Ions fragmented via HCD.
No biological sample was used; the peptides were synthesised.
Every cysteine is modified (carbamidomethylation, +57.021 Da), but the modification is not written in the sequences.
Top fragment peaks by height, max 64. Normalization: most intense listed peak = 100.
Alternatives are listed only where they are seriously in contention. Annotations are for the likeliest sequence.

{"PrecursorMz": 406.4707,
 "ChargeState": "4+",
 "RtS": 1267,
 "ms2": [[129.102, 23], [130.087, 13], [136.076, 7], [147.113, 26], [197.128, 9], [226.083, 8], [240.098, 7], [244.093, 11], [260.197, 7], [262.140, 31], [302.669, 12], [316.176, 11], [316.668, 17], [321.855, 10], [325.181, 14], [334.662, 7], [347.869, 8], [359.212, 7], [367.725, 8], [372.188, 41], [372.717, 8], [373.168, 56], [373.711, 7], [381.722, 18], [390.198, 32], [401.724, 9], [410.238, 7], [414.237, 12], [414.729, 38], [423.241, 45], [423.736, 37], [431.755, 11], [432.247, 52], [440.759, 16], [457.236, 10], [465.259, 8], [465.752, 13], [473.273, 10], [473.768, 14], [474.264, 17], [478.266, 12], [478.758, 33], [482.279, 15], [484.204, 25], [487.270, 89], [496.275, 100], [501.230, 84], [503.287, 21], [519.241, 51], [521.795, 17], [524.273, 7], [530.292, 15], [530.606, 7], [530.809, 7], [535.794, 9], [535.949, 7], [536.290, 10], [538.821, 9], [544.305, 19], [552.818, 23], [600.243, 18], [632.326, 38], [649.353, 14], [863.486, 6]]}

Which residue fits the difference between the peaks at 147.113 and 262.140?
Measured gap 115.027 versus residue mass 115.027: a match to aspartate (D).

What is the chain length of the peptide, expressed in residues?
Residues: 13.

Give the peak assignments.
[(147.113, "y1"), (262.140, "y2"), (390.198, "y3"), (519.241, "y4"), (632.326, "y5"), (316.668, "y5++"), (649.353, "b5"), (325.181, "b5++"), (381.722, "b6++"), (863.486, "b7"), (432.247, "b7++"), (496.275, "b8++"), (552.818, "b9++"), (129.102, "y1-H2O"), (130.087, "y1-NH3"), (372.188, "y3-H2O"), (373.168, "y3-NH3"), (501.230, "y4-H2O"), (478.758, "y8-H2O++"), (316.176, "b5-H2O++"), (372.717, "b6-H2O++"), (423.241, "b7-H2O++"), (423.736, "b7-NH3++"), (487.270, "b8-H2O++"), (544.305, "b9-NH3++"), (244.093, "int(QD)")]

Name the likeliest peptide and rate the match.
QLNRHLTQLEQDK, probability 99%

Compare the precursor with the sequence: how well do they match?
Expected m/z 406.4707; deviation 0.0 ppm.